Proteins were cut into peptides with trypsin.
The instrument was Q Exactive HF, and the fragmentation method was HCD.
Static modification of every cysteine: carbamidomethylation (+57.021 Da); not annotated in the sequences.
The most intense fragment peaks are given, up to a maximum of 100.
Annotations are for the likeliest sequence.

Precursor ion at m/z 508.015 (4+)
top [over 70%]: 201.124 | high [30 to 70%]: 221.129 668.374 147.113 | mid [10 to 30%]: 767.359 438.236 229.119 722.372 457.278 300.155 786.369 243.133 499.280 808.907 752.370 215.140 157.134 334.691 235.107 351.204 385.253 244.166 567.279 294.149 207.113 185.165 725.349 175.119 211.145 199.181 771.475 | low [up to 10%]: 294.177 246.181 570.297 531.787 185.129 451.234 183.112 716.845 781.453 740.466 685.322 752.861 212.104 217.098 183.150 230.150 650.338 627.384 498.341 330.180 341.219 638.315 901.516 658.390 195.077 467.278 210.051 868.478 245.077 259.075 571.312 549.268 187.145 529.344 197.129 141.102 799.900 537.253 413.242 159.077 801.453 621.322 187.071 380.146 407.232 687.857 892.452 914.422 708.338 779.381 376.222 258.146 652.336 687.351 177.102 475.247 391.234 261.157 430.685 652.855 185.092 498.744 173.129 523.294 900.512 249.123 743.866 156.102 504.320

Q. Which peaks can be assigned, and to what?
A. 147.113 y1+, 294.177 y2+, 351.204 y3+, 438.236 y4+, 567.279 y5+, 638.315 y6+, 725.349 y7+, 716.845 y13++, 752.370 y14++, 808.907 y15++, 185.129 b2+, 300.155 b3+, 413.242 b4+, 531.787 b10++, 652.855 b12++, 549.268 y5-H2O+, 708.338 y13-NH3++, 799.900 y15-H2O++, 687.857 b13-NH3++, 157.134 a2+

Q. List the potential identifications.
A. LADILAHRGDLESAESGFK, 99%

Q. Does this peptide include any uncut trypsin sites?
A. The sequence shows 1: after R8.

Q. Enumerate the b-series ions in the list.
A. b2, b3, b4, b10 and b12.